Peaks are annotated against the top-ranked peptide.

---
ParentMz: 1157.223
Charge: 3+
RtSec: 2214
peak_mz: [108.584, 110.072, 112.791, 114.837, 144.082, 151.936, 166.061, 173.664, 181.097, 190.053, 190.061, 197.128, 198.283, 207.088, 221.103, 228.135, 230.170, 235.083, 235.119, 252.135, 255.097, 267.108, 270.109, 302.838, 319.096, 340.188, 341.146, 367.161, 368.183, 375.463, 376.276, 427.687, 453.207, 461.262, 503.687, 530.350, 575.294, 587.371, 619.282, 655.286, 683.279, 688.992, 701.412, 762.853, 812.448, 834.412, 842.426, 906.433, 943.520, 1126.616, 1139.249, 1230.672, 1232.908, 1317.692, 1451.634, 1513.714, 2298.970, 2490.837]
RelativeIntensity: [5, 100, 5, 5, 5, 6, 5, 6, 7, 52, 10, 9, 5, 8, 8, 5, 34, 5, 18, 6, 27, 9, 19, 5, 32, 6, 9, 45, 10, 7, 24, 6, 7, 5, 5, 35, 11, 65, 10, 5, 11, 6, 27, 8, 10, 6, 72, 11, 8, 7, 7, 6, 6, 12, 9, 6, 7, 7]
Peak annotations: 376.276 is y1 +K(+229.16) | 530.350 is y3 +PG | 587.371 is y4 +G | 701.412 is y5 +N | 943.520 is y7 +NQ | 1230.672 is y10 +SSL | 1317.692 is y11 +S | 842.426 is y15++ | 190.053 is b1 +(+42.01)-M(+15.99) | 319.096 is b2 +E | 683.279 is b5 +INH | 1451.634 is b12 | 812.448 is y6-NH3 | 1126.616 is y9-NH3 | 255.097 is b2-CH4SO | 368.183 is b3-CH4SO | 619.282 is b5-CH4SO | 655.286 is a5 | 228.135 is int. IN | 235.119 is int. HP | 252.135 is int. PPG | 267.108 is int. EH | 270.109 is int. PGD | 341.146 is int. PDQ | 367.161 is int. PPGD | 453.207 is int. SVEH | 110.072 is imm(H) | 230.170 is whole tag
Best hit: (+42.01)-M(+15.99)EINHPDQLSVEHPTPPGDSSSLNQNGPGK(+229.16) (highly likely, 90%)
Elemental formula: C143[13C]4H230N41[15N]O53S
Matched intensity: 77%
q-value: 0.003
Observed mass: 3468.647 Da
Order not fixed by the main ion series: I3-H5, P6-E12, H13-T15, P16-D19, S21-L23, N24-Q25, P28-G29

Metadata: In terms of species, the sample is from Mus musculus. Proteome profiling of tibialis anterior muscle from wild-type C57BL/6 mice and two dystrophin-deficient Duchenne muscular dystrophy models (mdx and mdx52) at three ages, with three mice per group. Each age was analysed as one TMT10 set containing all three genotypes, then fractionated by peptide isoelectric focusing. The sample: strain: C57BL/6 background; material: tibialis anterior muscle; health: mixed: healthy and Duchenne muscular dystrophy models; time: 80 weeks of age; multiplexed genotypes: wild type, mdx, mdx52 (3 mice each); fraction: IEF fraction 26. The peptides come from proteins digested with trypsin. The mass spectrometer used was Q Exactive, with HCD as the fragmentation method.